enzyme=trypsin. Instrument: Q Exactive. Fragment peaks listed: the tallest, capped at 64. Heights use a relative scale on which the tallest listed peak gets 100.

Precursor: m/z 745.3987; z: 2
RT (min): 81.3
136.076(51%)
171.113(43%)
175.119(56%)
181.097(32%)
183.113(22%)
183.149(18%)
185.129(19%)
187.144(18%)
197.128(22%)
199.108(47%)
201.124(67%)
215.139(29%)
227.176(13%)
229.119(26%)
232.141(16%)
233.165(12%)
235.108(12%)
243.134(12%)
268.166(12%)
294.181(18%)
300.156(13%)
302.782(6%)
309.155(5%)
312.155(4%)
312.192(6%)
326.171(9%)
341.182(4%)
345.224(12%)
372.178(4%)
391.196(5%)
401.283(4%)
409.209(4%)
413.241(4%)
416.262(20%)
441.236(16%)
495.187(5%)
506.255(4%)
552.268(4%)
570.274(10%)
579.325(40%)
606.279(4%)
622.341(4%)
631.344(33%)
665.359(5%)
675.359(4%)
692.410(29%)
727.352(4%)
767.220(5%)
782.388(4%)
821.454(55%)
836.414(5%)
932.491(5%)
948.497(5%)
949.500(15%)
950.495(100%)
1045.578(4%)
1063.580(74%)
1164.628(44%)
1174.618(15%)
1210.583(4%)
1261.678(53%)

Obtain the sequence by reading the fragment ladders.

The neutral mass calculated from the precursor m/z 745.3987 and charge 2+ is 1488.783 Da.

For the y series, read from the C-terminus and start from water plus a proton (19.018):
y1 175.119: +156.101 = R
y2 232.141: +57.022 = G
y3 345.224: +113.083 = L/I
y4 416.262: +71.038 = A
y5 579.325: +163.063 = Y
y6 692.410: +113.085 = L/I
y7 821.454: +129.044 = a mass that would fit E
y8 950.495: +129.041 = E
y9 1063.580: +113.085 = L/I
y10 1164.628: +101.048 = T
y11 1261.678: +97.050 = P
Last y -> MH+ (whole peptide): 228.11 = a gap (could be D + L/I, or E + V, or M + P, in either order)

b-ion series, N-terminus onward, starting at 1.007 (a proton):
b2 229.119: +228.112 = a gap (could be D + L/I, or E + V, or M + P, in either order)
b3 326.171: +97.052 = P

Combined: [228.112 Da]PTLE[129.044 Da]LYALGR. These steps give only the mass of each gap. Each L may be isoleucine.

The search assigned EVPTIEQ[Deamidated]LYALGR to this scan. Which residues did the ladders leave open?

228.112 = EV (calculated 228.111)
129.044 = Q[Deamidated] (calculated 129.043)
Total: 1488.782 Da calculated, 1488.783 Da from the precursor.

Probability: 99%
Fragment assignments:
950.495  y8
1063.580  y9
201.124  a2
175.119  y1
821.454  y7
1261.678  y11
136.076  imm Y
199.108  PT internal
1164.628  y10
171.113  LG internal
579.325  y5
631.344  y11^2
181.097  PT-H2O internal
692.410  y6
215.139  TI internal
229.119  b2
197.128  VP internal
416.262  y4
185.129  AL internal
187.144  TI-CO internal
294.181  PTI-H2O internal
232.141  y2
441.236  PTIE internal
243.134  IE internal
345.224  y3
235.108  YA internal
570.274  PTIEQ[Deamidated] internal
326.171  b3
312.192  PTI internal
932.491  y8-H2O
372.178  IEQ[Deamidated] internal
622.341  y11-H2O^2
409.209  b4-H2O
1045.578  y9-H2O